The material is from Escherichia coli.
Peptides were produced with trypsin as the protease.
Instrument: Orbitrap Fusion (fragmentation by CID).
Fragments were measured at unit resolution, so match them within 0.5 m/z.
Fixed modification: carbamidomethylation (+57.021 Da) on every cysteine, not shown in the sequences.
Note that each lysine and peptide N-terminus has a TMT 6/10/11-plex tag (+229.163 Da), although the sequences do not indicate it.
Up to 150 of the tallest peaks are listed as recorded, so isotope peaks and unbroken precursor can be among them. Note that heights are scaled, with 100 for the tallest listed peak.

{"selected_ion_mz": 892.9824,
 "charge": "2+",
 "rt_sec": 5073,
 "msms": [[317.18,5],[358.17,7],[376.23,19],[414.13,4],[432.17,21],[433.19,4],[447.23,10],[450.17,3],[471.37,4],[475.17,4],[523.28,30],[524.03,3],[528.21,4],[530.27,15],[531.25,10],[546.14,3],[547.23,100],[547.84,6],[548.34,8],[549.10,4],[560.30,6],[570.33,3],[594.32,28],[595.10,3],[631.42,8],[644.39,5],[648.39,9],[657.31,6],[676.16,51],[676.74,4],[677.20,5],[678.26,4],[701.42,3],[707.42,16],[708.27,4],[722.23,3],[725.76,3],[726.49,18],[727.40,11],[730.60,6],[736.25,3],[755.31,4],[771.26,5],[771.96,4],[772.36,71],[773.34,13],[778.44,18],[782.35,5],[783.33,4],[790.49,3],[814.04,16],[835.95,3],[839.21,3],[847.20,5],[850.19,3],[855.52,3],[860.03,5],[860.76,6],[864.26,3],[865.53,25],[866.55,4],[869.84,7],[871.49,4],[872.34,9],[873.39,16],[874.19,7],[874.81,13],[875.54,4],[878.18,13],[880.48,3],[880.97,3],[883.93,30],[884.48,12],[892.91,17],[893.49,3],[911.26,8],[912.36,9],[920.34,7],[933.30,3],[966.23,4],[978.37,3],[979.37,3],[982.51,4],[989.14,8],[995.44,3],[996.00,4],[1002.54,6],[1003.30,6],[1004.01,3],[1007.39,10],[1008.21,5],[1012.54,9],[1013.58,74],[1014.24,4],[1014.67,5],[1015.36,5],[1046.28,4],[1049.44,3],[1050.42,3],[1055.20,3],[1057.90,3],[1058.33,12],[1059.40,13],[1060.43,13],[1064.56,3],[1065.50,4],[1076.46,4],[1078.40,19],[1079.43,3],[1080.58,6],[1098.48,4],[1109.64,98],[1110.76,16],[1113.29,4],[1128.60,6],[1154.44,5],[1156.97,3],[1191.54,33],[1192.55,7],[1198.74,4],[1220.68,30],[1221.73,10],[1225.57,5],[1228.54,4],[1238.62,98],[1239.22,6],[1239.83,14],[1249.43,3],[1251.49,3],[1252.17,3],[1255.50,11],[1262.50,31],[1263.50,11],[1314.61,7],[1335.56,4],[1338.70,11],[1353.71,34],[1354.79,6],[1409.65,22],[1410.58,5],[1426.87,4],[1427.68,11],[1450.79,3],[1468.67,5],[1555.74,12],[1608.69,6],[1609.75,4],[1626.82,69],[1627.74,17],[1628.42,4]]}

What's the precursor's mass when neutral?
1783.950 Da [(m/z − 1.00728) × 2].

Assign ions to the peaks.
376.23 (y1 +K); 523.28 (y2 +F); 594.32 (y3 +A); 707.42 (y4 +L); 778.44 (y5 +A); 865.53 (y6 +S); 1012.54 (y7 +F); 1109.64 (y8 +P); 1238.62 (y9 +E); 1353.71 (y10 +D); 1468.67 (y11 +D); 317.18 (b1 +S); 432.17 (b2 +D); 547.23 (b3 +D); 676.16 (b4 +E); 773.34 (b5 +P); 920.34 (b6 +F); 1007.39 (b7 +S); 1078.40 (b8 +A); 1191.54 (b9 +L); 1262.50 (b10 +A); 1409.65 (b11 +F); 358.17 (y1-H2O); 414.13 (b2-H2O); 755.31 (b5-H2O); 979.37 (a7); 1050.42 (a8); 883.93 (precursor-H2O++); 708.27 (y4 iso1); 866.55 (y6 iso1); 1008.21 (b7 iso1); 1079.43 (b8 iso1); 1110.76 (y8 iso1); 1192.55 (b9 iso1); 1263.50 (b10 iso1); 1354.79 (y10 iso1); 1410.58 (b11 iso1)

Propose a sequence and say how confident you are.
SDDEPFSALAFK
ID confidence: very strong, 99%